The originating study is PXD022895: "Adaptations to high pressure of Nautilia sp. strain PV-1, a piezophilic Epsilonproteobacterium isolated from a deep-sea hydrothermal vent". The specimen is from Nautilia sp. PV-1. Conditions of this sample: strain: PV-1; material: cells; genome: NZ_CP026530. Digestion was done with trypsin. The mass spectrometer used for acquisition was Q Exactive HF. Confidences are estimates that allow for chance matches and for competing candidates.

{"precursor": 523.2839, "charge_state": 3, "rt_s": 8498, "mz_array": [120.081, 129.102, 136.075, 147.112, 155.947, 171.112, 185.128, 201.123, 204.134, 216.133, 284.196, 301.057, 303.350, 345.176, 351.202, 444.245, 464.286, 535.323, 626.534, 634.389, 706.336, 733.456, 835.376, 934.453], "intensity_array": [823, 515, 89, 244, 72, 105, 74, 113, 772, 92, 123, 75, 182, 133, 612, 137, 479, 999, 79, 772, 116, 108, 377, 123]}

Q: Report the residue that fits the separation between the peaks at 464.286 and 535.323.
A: A gap of 71.037 fits alanine (A), residue mass 71.037.

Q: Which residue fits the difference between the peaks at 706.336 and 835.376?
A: A difference of 129.040 is observed; it matches glutamate (E), residue mass 129.043.

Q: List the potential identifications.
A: SKEVFDEVVALFGK (99%)

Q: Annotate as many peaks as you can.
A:
120.08: Imm-F
129.10: y1-H2O
147.11: y1
171.11: VA internal
185.13: AL internal
204.13: y2
216.13: b2
284.20: VAL internal
345.18: b3
351.20: y3
444.25: b4
464.29: y4
535.32: y5
634.39: y6
706.34: b6
733.46: y7
835.38: b7
934.45: b8

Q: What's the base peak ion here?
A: mz=535.323; ion=y5; description=the last 5 residues (ALFGK), charge 1+

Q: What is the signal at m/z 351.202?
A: Assignment for m/z 351.202: y3, i.e. the last 3 residues (FGK), charge 1+.